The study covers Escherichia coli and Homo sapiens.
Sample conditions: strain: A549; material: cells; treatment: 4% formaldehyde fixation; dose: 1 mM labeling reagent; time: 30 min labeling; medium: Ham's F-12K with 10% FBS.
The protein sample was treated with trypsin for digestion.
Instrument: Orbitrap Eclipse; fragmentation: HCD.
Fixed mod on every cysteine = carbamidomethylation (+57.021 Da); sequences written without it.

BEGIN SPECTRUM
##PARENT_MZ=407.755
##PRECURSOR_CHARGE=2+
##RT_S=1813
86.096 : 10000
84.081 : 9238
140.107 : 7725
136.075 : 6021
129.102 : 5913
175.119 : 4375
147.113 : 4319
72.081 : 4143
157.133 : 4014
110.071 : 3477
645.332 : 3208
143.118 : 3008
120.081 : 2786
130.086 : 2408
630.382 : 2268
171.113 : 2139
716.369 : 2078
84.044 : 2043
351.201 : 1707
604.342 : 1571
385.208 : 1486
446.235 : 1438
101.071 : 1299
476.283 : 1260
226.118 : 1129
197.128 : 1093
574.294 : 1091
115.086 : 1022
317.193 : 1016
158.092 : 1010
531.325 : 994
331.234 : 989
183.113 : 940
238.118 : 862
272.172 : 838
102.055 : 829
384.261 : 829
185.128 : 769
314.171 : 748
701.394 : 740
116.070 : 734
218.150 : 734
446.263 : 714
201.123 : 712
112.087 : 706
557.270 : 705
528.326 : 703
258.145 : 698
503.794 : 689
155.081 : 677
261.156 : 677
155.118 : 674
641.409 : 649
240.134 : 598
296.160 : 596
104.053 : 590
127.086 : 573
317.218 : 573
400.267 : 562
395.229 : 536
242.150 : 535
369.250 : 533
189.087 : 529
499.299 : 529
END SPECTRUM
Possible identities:
#1 ALK(+56.03)EAVK: 25%
#2 ALEALVAK: 20%
#3 other: 55%
More than one sequence is compatible with the scan.
Observed mass: 813.495 Da
What each peak is under the best match:
72.081 immonium V
84.044 immonium E-H2O
84.081 immonium K-NH3
86.096 immonium L/I
102.055 immonium E
129.102 y1-H2O
130.086 y1-NH3
147.113 y1
157.133 a2
185.128 b2
317.218 y3
369.250 b3
385.208 int(K(+56.03)EA)
446.263 y4
630.382 y5